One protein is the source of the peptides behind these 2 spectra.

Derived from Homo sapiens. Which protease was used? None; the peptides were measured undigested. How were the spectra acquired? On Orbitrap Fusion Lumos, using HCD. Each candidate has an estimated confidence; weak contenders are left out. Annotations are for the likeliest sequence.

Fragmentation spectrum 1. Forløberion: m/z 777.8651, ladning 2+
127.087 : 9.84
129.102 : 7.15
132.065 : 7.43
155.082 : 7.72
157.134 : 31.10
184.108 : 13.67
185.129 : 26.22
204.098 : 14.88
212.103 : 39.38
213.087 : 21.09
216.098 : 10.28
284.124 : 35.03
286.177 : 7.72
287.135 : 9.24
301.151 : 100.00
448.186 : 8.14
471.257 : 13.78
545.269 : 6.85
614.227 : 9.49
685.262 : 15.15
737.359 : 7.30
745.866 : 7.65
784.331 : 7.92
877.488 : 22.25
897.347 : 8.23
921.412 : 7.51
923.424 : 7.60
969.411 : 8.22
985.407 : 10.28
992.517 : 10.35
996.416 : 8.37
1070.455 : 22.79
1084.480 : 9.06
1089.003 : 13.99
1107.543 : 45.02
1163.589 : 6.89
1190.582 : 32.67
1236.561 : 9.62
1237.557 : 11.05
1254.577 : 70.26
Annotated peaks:
301.151 y3
1254.577 b12
1107.543 b11
212.103 PN internal
284.124 y3-NH3
1190.582 b12-CH4SO
157.134 a2
185.129 b2
877.488 b9
204.098 y2
471.257 b5
184.108 PN-CO internal
1237.557 b12-NH3
992.517 b10
216.098 TN internal
985.407 y9
1236.561 b12-H2O
287.135 TNA internal
1084.480 y10
897.347 y8-NH3
448.186 y4
286.177 b3
745.866 precursor-CH4SO(2+)
921.412 y9-CH4SO
545.269 b11-H2O(2+)
Shortlist: {"ALTNAVAHVDDM[+15.9949]PNA": "confident, 99%"}

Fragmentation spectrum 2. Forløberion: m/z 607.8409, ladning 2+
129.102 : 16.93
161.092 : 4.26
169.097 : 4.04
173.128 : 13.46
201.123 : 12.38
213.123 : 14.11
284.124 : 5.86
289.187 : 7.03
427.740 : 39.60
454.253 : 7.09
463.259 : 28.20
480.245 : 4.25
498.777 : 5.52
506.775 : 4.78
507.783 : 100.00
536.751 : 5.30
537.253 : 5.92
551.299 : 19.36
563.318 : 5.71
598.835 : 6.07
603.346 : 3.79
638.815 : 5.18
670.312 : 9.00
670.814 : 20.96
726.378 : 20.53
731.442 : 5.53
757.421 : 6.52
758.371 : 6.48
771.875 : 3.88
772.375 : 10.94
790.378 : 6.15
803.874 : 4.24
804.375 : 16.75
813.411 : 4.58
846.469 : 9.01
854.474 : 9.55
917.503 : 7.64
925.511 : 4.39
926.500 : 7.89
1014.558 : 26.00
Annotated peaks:
507.783 y10(2+)
1014.558 y10
551.299 y11(2+)
173.128 a2
201.123 b2
846.469 y8
926.500 b9
917.503 y9
289.187 y3
598.835 precursor-H2O(2+)
284.124 PAD internal
563.318 b11(2+)
731.442 y7
498.777 y10-H2O(2+)
161.092 y2
169.097 PA internal
603.346 y6
Shortlist: {"LSPADKTNVKAA": "confident, 99%"}

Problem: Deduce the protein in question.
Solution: Hemoglobin subunit alpha (HBA1, P69905).

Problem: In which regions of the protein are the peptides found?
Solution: LSPADKTNVKAA (3-14), ALTNAVAHVDDMPNA (66-80).

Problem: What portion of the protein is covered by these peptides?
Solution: 27 of 142 residues (19%).